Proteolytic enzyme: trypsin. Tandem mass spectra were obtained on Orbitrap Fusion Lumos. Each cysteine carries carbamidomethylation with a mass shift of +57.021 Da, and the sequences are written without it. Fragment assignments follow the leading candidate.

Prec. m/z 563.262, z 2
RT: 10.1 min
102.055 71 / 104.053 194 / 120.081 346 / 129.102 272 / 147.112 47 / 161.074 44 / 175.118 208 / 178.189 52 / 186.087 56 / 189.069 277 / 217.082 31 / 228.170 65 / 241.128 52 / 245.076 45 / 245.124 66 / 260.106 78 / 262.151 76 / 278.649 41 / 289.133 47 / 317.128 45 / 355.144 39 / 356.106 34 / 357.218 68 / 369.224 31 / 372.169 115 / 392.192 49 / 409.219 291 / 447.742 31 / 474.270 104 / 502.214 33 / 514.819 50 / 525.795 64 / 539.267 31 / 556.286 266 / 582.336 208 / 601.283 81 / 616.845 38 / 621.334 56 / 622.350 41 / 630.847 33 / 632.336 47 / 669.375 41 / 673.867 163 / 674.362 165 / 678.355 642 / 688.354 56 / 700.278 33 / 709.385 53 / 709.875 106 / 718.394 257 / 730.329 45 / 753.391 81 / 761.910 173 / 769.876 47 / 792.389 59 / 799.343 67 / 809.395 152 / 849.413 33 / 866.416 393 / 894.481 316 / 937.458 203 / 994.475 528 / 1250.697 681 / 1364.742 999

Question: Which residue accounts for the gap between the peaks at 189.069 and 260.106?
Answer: The spacing comes out at 71.037. That corresponds to alanine (A), residue mass 71.037.

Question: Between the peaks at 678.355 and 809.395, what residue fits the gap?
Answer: Measured gap 131.040 versus residue mass 131.040: a match to methionine (M).

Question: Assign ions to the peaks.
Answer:
mz,ion
102.055,imm E
104.053,imm M
120.081,imm F
161.074,a2
175.118,y1
186.087,internal-GAG
189.069,b2
260.106,b3
289.133,a4
317.128,b4
474.270,y4
621.334,y5
678.355,y6
809.395,y7
866.416,y8
937.458,y9
994.475,y10

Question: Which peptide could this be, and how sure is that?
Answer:
#1 MGAGMGFGLER, probability 99%

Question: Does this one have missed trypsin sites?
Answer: No site was missed.